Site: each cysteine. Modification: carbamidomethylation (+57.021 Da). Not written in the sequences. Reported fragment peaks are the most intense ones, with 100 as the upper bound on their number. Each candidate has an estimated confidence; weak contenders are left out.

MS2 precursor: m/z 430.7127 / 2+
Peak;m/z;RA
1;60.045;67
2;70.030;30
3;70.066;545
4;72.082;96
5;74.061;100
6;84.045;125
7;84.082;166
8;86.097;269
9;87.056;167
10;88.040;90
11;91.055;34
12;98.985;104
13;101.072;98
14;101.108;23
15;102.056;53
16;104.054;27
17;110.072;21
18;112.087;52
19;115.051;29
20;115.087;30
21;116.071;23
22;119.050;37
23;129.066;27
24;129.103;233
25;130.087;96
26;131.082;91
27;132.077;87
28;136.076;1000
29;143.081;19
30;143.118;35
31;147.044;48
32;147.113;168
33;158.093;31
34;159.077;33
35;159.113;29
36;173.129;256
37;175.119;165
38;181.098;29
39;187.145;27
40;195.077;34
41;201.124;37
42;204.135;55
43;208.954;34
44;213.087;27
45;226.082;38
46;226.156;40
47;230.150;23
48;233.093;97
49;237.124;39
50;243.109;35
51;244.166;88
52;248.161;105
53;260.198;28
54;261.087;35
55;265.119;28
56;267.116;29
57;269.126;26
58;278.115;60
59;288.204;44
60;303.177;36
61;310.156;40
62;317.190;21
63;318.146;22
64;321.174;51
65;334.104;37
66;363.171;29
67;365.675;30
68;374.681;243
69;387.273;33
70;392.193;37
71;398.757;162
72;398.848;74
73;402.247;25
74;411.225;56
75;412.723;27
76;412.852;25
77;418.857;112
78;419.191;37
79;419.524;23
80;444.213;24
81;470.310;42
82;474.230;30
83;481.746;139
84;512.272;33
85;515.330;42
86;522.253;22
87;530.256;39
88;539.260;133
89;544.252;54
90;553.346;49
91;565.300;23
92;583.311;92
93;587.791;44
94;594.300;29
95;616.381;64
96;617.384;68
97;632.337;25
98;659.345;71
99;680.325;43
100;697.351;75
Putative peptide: YNATYTK
Confidence in the match: near certain
Chemical formula: C39H57N9O13
Theoretical neutral mass: 859.4076 Da
Cleavages seen: 6 of 6
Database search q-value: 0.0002
Protein: 1-acyl-sn-glycerol-3-phosphate acyltransferase epsilon (Agpat5, Q9D1E8)
Organism: Mus musculus
Observed mass: 859.411 Da
Order not shown by the fragments: none
Annotated peaks: 74.06 imm T | 84.08 imm K-17 | 87.06 imm N | 101.11 imm K | 129.10 y1-18 | 130.09 y1-17 | 136.08 imm Y | 147.11 y1 | 230.15 y2-18 | 248.16 y2 | 261.09 b2-17 | 278.12 b2 | 411.23 y3 | 512.27 y4 | 565.30 y5-18 | 583.31 y5 | 680.33 y6-17 | 697.35 y6

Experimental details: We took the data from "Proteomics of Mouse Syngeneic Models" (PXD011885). Species of origin: Mus musculus. Sample conditions: strain: RENCA; tumor type: renal cancer; extract: membrane-enriched fraction. Cleaved with trypsin. Recorded with HCD fragmentation (instrument: Q Exactive).